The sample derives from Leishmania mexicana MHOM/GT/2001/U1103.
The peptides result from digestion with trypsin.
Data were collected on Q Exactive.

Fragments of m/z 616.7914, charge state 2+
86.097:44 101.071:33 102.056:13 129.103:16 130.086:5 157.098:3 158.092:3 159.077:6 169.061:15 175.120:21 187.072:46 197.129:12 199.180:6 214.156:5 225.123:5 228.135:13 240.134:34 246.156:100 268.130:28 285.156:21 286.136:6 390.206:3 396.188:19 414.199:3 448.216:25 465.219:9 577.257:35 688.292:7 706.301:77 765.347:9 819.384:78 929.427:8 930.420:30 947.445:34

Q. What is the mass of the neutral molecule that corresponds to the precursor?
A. 1231.568 Da, the result of (m/z minus 1.00728) times 2.

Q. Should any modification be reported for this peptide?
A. No, none.

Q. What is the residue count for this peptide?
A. Its length is 11 residues.

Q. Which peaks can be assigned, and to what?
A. 175.120 = y1 +R, 246.156 = y2 +A, 448.216 = y4 +SD, 577.257 = y5 +E, 706.301 = y6 +E, 819.384 = y7 +L, 947.445 = y8 +Q, 187.072 = b2 +EG, 414.199 = b4 +VQ, 158.092 = y1-NH3, 688.292 = y6-H2O, 929.427 = y8-H2O, 930.420 = y8-NH3, 465.219 = y8-H2O++, 169.061 = b2-H2O, 268.130 = b3-H2O, 396.188 = b4-H2O, 102.056 = a1, 159.077 = a2, 129.103 = int. GV-CO, 157.098 = int. GV, 228.135 = int. VQ, 285.156 = int. GVQ, 86.097 = L/I immonium, 101.071 = Q immonium

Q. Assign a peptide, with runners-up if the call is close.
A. EGVQLEESDAR [0.99]

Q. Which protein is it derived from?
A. Endoplasmin homolog (LMXM_08_29_0760, E9AM02), residues 574 to 584.